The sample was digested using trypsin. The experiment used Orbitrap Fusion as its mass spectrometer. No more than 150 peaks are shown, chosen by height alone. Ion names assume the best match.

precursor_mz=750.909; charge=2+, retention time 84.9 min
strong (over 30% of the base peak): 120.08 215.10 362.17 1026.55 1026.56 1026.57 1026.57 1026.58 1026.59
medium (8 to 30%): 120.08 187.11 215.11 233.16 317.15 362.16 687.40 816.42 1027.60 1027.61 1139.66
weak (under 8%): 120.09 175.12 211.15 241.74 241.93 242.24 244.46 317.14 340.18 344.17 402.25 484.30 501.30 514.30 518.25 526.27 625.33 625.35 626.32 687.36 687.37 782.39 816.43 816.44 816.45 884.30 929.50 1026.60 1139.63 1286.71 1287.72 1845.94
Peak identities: 175.12 y1; 402.25 y4; 687.40 y6; 816.43 y7; 1026.57 y9; 1139.66 y10; 1286.71 y11; 215.10 b2; 362.17 b3; 215.11 y2-NH3; 187.11 a2; 526.27 internal PLEW; 625.33 internal PLEWV; 120.08 imm(F); 1287.72 y11 isotope
Likeliest peptide: DVFIPLEWVIGGR (0.99)
Modifications: none | Formula: C72H109N17O18 | Calculated mass: 1499.8136 Da | Matched intensity: 39% | Cleavages seen: 7 of 12 | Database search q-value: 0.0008